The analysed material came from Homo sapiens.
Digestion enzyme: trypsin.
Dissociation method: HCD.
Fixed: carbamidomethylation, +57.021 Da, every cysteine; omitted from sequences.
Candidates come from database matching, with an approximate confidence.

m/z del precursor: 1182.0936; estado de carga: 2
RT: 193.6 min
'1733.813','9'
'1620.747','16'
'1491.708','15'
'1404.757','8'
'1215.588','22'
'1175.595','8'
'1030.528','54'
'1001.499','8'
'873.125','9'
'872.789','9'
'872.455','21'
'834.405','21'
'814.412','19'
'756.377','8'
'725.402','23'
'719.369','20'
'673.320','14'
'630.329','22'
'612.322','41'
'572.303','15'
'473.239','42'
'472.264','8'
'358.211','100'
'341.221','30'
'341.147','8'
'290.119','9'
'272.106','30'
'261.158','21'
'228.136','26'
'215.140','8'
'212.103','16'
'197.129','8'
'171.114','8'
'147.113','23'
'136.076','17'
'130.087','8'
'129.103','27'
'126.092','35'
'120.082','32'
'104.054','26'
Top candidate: GTMLGK(+42.01)IEFEGQPVDFVDPNK (favoured) or (+42.01)-GTMLGKIEFEGQPVDFVDPNK (outside chance)
Same sequence; the site is what is uncertain.
Protein match: Carbamoyl-phosphate synthase [ammonia], mitochondrial (CPS1, P31327)
Measured neutral mass: 2362.173 Da
Matched peaks, assuming the first: y1 147.113, y2 261.158, y3 358.211, y4 473.239, y5 572.303, y6 719.369, y7 834.405, y9 1030.528, y11 1215.588, y13 1491.708, y14 1620.747, y15 1733.813, b3 290.119, b6 630.329, b8 872.455, y1-H2O 129.103, y1-NH3 130.087, b3-H2O 272.106, b6-H2O 612.322, b7-H2O 725.402, b9-H2O 1001.499, b14-H2O^2+ 756.377, int. LG 171.114, int. PV 197.129, int. PN 212.103, int. GK(+42.01) 228.136, int. LGK(+42.01) 341.221, int. PVDFVD 673.320, imm(M) 104.054, imm(F) 120.082, imm(K(ac)-NH3) 126.092